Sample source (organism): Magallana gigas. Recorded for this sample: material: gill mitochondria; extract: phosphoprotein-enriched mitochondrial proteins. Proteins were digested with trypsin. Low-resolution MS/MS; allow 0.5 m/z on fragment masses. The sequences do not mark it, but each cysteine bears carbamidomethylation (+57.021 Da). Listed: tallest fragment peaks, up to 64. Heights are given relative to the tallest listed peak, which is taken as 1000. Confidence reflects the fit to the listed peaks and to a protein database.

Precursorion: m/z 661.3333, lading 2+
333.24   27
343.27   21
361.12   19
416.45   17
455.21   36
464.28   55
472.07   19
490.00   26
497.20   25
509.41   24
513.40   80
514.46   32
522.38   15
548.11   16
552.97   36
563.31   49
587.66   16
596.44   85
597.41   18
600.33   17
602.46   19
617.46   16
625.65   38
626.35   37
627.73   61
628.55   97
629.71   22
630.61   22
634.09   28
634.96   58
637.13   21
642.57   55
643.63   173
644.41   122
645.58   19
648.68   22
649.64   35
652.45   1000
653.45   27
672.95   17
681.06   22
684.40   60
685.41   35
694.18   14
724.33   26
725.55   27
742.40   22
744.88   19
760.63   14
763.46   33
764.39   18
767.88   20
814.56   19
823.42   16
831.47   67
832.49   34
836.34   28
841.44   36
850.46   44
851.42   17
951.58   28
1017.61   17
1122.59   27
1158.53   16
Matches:
1. QAGNTSTVVMWK (99%)
Modified residues: none | Elemental formula: C57H92N16O18S | Mass error: +1.8 ppm | Share of listed intensity explained: 44% | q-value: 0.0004
Fragment matches: parent-H2O^2 (652.45), y3 (464.28), y4 (563.31), y7 (850.46), b5-NH3 (455.21), b9-NH3 (841.44), y6 (763.46), y8 (951.58), y10 (1122.59), y2 (333.24), b8-NH3 (742.40), a4 (343.27), y6 isotope (764.39), y7 isotope (851.42)